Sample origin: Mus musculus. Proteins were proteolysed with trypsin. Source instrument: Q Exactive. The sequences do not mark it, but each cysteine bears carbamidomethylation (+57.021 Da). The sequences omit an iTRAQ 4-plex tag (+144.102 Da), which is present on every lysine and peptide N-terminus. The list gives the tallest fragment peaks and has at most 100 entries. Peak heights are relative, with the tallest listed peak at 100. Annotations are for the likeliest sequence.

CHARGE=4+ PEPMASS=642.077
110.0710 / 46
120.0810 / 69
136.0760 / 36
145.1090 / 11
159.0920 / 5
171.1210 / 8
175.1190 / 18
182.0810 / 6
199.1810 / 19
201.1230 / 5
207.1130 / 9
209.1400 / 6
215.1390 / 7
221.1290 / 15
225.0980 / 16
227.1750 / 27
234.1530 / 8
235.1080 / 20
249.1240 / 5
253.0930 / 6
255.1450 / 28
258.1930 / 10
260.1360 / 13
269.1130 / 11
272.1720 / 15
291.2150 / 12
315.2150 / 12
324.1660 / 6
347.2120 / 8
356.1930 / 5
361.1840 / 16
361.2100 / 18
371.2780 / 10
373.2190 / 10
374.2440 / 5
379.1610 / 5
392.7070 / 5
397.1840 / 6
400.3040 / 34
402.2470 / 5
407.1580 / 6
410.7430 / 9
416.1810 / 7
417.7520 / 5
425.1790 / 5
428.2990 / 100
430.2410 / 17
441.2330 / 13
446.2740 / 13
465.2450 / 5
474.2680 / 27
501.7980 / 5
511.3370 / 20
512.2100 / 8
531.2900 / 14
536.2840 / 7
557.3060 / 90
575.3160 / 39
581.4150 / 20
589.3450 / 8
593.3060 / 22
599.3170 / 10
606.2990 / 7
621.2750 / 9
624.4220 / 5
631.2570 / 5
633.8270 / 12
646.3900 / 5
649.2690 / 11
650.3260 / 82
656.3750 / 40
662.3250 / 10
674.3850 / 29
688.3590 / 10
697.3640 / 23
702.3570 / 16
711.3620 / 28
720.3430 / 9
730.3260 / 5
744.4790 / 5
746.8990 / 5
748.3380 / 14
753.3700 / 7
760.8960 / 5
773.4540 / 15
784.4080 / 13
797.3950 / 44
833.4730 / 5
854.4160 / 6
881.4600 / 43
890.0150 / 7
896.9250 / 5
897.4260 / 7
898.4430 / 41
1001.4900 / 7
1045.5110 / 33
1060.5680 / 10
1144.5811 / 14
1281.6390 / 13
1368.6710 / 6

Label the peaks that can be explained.
y1 +R = 175.12, y2 +P = 272.17, y3 +T = 373.22, y4 +Y = 536.28, y5 +G = 593.31, y6 +G = 650.33, y7 +F = 797.40, y8 +T = 898.44, y9 +F = 1045.51, y10 +V = 1144.58, y11 +H = 1281.64, y12 +S = 1368.67, y13²⁺ +H = 753.37, y16²⁺ +TAD = 896.93, b1 +D = 260.14, b2 +T = 361.18, b3 +L = 474.27, b4 +T = 575.32, b5 +V = 674.39, b6 +V = 773.45, b9 +TAD = 1060.57, b10²⁺ +H = 599.32, b12²⁺ +SH = 711.36, b13²⁺ +V = 760.90, y2-NH3 = 255.15, y3-NH3 = 356.19, b4-H2O = 557.31, b5-H2O = 656.38, b11-H2O²⁺ = 633.83, b12-H2O²⁺ = 702.36, a3 = 446.27, a5 = 646.39, internal TV = 201.12, internal TL = 215.14, internal FT-CO = 221.13, internal HS = 225.10, internal FT = 249.12, internal DH = 253.09, internal SHV = 324.17, internal GGYT = 379.16, internal TADH = 425.18, immonium H = 110.07, immonium F = 120.08, immonium Y = 136.08, tag ion = 145.11, y16²⁺ isotope = 897.43

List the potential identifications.
DTLTVVTADHSHVFTFGGYTPR (prob. 99%)